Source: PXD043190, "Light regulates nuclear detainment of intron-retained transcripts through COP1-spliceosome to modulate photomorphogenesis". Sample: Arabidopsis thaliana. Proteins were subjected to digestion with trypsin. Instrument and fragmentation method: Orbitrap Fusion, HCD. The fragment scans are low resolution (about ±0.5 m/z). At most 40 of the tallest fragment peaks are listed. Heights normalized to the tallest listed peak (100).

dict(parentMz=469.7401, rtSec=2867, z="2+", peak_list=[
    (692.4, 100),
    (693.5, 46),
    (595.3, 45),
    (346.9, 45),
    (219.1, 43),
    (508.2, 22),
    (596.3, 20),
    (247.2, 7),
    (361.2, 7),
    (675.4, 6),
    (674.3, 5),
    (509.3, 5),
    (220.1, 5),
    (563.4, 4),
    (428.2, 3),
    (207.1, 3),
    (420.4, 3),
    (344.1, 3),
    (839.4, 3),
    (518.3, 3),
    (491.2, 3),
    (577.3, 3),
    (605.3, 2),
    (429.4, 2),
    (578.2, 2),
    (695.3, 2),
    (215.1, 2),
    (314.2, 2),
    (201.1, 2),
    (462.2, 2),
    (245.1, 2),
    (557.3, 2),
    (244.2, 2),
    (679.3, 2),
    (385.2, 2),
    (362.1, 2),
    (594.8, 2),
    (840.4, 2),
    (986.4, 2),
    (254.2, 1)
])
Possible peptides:
- VFPSFGER (prob. 99%)
Modified residues: none
Calculated monoisotopic mass: 937.4658 Da
Error: -0.1 ppm
Backbone bonds with an ion: 5 of 7
Peptide ends: one end was not made by the enzyme
Order not fixed by the main ion series: G6-R8
Annotated peaks: 219.1 a2; 247.2 b2; 346.9 y6 2+; 361.2 y3; 362.1 y3 13C; 420.4 y7 2+; 491.2 y4-NH3; 508.2 y4; 509.3 y4 13C; 577.3 y5-H2O; 595.3 y5; 596.3 y5 13C; 674.3 y6-H2O; 675.4 y6-NH3; 692.4 y6; 693.5 y6 13C; 839.4 y7; 840.4 y7 13C